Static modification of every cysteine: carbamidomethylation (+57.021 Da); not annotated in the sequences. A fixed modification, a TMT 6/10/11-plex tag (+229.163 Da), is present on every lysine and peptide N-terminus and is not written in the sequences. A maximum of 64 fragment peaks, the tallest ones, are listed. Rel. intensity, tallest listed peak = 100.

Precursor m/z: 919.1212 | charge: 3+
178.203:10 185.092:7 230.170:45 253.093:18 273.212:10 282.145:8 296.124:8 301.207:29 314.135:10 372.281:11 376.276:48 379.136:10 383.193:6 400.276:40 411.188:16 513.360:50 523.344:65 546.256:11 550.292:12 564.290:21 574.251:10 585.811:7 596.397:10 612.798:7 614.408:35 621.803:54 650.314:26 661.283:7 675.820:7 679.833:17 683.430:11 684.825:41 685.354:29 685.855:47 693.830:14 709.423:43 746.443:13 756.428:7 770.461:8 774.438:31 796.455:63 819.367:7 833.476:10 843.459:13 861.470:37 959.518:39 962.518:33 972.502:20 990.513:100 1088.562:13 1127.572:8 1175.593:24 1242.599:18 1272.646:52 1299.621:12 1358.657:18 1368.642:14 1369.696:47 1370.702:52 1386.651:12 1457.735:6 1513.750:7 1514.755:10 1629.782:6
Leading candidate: AVLTCSEHDGSPPSEYSWFK (almost certain)
PTMs: only the fixed ones
Molecular formula: C118[13C]8H185N27[15N]2O38S
Mass error: +1.9 ppm
Protein's organism: Mus musculus
Precursor neutral mass: 2754.342 Da
Fragment assignments:
185.092: SP internal
230.170: whole tag
253.093: HD internal
273.212: a1
282.145: SPP internal
296.124: PSE-H2O internal
301.207: b1
314.135: PSE internal
372.281: a2
376.276: y1
400.276: b2
411.188: PPSE internal
513.360: b3
523.344: y2
564.290: b8++
574.251: PPSEY internal
596.397: b4-H2O
612.798: b9-H2O++
614.408: b4
621.803: b9++
650.314: b10++
661.283: PPSEYS internal
684.825: b11-H2O++
685.354: y9++
685.855: y9++ 13C
693.830: b11++
709.423: y3
746.443: a5
756.428: b5-H2O
774.438: b5
796.455: y4
833.476: a6
843.459: b6-H2O
861.470: b6
959.518: y5
962.518: a7
972.502: b7-H2O
990.513: b7
1088.562: y6
1127.572: b8
1175.593: y7
1242.599: b9
1272.646: y8
1299.621: b10
1358.657: a11
1368.642: b11-H2O
1369.696: y9
1370.702: y9 13C
1386.651: b11
1513.750: y11
1514.755: y11 13C

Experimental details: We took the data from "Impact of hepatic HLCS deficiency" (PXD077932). Species: Mus musculus. Study of how liver-specific loss of the biotin ligase Hlcs, which removes all biotin-dependent carboxylation, changes the liver proteome. Livers of 24 h fasted Hlcs floxed mice injected with eGFP (control) or iCre virus were pooled in one TMT 10-plex set and fractionated into 24 fractions. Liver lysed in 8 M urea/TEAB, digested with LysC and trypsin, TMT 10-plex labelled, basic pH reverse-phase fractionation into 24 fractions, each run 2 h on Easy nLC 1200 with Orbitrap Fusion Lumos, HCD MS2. Digestion protease: trypsin. Instrument: Orbitrap Fusion Lumos (fragmentation by HCD).